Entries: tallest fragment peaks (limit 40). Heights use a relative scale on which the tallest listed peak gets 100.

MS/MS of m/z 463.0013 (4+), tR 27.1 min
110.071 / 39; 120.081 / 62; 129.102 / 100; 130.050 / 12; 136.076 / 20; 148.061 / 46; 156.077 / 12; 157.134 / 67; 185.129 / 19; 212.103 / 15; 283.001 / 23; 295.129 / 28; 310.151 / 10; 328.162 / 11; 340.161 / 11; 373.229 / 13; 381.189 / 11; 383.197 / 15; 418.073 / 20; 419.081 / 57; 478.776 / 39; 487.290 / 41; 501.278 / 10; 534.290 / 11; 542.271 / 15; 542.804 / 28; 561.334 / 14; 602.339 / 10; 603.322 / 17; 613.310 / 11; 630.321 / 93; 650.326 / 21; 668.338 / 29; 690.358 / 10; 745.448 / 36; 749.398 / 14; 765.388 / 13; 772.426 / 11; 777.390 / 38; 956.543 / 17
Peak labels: y3 +HTA = 328.162 | y7 = 668.338 | y8 +P = 765.388 | y8^2+ = 383.197 | b2 +AL = 185.129 | b7 = 745.448 | b7^2+ = 373.229 | b9 +PN = 956.543 | b9^2+ = 478.776 | b10^2+ +Q = 542.804 | y3-H2O = 310.151 | y4-H2O = 381.189 | y7-H2O = 650.326 | b10-NH3^2+ = 534.290 | a2 = 157.134 | int. PNQ = 340.161 | imm H = 110.071
Sequence: ALGHRPIPNQPPTAAHTA
Confidence in the match: high
PTMs: none
Calculated monoisotopic mass: 1847.9755 Da
Precursor error: +0.3 ppm
Explained intensity: 36%
From protein: ATP-citrate synthase (ACLY, P53396)
Residues: 418-435
Order not fixed by the main ion series: A1-L2, G3-I7, P8-N9, P12-A15, H16-A18

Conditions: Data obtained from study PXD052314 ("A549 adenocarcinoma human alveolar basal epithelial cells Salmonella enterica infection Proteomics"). The study covers Escherichia coli and Homo sapiens. Experimental condition: strain: A549; material: cells. The workflow contained no protease digestion step. MS/MS on Orbitrap Exploris 480, fragmentation by HCD.